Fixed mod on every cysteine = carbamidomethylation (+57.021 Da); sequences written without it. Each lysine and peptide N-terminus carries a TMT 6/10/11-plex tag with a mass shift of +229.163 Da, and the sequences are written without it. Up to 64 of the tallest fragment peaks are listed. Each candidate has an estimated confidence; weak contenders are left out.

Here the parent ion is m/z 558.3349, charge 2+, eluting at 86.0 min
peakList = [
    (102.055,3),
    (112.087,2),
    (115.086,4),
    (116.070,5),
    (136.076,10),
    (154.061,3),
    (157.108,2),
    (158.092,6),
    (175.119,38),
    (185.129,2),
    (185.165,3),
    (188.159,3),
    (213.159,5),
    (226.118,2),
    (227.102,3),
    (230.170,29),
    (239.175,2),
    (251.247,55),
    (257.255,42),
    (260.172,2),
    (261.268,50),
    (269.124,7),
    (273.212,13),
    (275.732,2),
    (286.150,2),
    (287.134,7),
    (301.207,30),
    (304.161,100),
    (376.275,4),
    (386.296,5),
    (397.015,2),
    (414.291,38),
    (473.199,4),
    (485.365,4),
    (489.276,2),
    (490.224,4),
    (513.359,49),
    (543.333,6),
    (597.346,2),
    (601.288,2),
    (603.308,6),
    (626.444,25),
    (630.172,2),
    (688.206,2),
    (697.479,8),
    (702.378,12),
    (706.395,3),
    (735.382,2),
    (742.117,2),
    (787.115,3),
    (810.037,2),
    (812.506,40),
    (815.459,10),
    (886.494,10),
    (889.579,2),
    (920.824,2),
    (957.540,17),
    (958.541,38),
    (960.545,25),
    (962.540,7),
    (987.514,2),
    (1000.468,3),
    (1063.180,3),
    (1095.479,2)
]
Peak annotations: 175.119 -> y1 +R; 304.161 -> y2 +E; 490.224 -> y4 +AD; 603.308 -> y5 +I; 702.378 -> y6 +V; 815.459 -> y7 +I; 301.207 -> b1 +A; 414.291 -> b2 +I; 513.359 -> b3 +V; 626.444 -> b4 +I; 697.479 -> b5 +A; 812.506 -> b6 +D; 157.108 -> y1-H2O; 158.092 -> y1-NH3; 286.150 -> y2-H2O; 287.134 -> y2-NH3; 473.199 -> y4-NH3; 273.212 -> a1; 386.296 -> a2; 485.365 -> a3; 185.129 -> internal IA; 185.165 -> internal IV-CO; 213.159 -> internal IV; 102.055 -> immonium E; 112.087 -> immonium R-NH3; 230.170 -> tag ion
Best match: AIVIADER (confidence 99%)
PTMs: only the fixed ones; Calculated monoisotopic mass: 1114.6549 Da; Precursor error: +0.3 ppm; Observed mass: 1114.655 Da

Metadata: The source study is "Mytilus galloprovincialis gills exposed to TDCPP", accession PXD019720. The biological material was derived from Mytilus galloprovincialis. The sample: run type: fraction series; material: gills; mixed conditions: control, solvent control (acetone) and TDCPP 10 µg/L at 7 and 28 days; extract: high pH reversed-phase peptide fraction; fraction: fraction 3. Digestion enzyme: trypsin. Instrument | LTQ Orbitrap Elite.